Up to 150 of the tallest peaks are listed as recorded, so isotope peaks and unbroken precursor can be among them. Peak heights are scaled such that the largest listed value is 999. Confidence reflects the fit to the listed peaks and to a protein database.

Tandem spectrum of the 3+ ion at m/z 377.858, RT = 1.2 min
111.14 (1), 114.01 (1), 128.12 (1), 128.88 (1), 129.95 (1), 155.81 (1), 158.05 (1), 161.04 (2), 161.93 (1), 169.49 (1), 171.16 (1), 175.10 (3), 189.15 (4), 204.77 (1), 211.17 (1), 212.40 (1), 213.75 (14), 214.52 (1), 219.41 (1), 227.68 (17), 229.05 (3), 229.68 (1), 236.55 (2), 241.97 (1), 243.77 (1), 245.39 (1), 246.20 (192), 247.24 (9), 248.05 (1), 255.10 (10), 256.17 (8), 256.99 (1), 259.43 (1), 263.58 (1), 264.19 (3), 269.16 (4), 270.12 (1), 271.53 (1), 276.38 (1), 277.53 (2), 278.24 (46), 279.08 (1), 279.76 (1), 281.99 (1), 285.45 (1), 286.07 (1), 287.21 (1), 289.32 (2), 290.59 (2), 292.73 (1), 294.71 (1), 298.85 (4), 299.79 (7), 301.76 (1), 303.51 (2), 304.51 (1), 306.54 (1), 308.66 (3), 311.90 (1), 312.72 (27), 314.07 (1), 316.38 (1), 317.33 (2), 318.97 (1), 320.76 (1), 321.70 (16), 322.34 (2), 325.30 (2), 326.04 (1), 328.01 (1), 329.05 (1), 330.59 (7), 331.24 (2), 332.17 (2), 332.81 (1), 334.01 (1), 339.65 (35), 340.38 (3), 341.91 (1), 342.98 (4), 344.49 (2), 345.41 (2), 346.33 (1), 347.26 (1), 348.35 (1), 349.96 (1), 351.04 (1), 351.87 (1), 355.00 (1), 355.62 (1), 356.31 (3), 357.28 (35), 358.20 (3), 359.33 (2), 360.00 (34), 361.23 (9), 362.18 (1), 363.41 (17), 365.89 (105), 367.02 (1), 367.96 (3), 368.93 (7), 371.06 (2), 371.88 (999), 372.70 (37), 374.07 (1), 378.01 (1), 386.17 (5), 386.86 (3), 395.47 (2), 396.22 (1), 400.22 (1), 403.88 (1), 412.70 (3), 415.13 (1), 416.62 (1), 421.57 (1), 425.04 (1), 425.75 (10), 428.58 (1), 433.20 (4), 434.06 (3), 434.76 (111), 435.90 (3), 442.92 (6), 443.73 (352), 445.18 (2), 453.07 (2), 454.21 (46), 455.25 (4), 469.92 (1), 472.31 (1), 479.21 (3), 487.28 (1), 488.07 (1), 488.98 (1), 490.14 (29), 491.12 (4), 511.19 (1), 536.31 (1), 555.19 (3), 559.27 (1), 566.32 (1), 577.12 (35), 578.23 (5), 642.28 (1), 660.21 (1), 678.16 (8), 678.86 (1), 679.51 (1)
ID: (+229.16)-SHTSEDAR
Assignment confidence: 0.98
Alternatives: none found
Modified residues: a TMT 6/10/11-plex tag on the N-terminus; Elemental formula: C42[13C]4H75N14[15N]O18; Bonds covered: 4 of 7; Protein match: Protein NDRG1 (Ndrg1, Q62433); Position in protein: 364-371
Assigned peaks: y2 at 246.20, b3(2+) at 278.24, b4-18(2+) at 312.72, y6(2+) at 339.65, precursor-18(3+) at 371.88, b6-18(2+) at 434.76, b6(2+) at 443.73, b2 at 454.21, b2 isotope at 455.25, y4 at 490.14, y4 isotope at 491.12, y5 at 577.12, y5 isotope at 578.23

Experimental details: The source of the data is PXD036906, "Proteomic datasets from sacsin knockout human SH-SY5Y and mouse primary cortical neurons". Taxonomy: Mus musculus. Protease for the digest: trypsin. Ions fragmented via CID. MS2 resolution: low (0.5 m/z tolerance).